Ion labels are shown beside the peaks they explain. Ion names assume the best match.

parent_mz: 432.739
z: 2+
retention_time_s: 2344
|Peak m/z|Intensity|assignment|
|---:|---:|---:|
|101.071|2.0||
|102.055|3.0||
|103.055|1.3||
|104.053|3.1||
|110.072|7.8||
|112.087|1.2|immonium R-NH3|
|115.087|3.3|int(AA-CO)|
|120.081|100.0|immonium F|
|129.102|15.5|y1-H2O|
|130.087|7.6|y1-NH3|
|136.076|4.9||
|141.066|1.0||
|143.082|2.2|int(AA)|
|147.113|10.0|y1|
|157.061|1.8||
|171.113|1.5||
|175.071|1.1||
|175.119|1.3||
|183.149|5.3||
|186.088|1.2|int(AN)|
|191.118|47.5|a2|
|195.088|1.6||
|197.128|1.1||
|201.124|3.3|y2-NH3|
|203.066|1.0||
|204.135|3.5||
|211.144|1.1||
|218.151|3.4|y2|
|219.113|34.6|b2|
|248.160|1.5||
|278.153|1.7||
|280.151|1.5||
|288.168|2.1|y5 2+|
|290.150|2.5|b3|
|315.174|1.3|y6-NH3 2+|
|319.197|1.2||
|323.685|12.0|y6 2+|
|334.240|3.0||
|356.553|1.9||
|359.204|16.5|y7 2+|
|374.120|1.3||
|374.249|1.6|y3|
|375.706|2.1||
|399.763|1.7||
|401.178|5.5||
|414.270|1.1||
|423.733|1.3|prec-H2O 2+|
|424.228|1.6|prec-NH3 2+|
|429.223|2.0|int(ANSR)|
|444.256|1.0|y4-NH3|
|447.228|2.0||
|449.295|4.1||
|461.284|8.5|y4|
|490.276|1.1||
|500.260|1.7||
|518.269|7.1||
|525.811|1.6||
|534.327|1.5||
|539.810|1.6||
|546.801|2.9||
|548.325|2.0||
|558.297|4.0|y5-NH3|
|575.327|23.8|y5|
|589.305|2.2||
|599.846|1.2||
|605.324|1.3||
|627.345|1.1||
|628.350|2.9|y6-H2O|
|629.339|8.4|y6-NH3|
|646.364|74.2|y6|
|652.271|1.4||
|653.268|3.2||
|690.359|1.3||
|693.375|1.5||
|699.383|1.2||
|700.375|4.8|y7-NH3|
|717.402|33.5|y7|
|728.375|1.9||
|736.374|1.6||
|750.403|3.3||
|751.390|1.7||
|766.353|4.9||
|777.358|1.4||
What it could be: {"FAANSRAK": 0.99}
Matched intensity: 78%; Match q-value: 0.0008; Protein match: Dihydrolipoyl dehydrogenase, mitochondrial (Dld, O08749); Residues: 423-430; Organism: Mus musculus; Stretches of unproven order: none

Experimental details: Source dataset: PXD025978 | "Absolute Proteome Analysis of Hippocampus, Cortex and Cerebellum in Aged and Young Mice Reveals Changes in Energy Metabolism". Sample organism: Mus musculus. Recorded for this sample: strain: C57BL/10J; extract: SDS lysate, MED FASP LysC and trypsin digest. The peptides result from digestion with trypsin. Tandem mass spectra were obtained on Q Exactive HF by means of HCD fragmentation.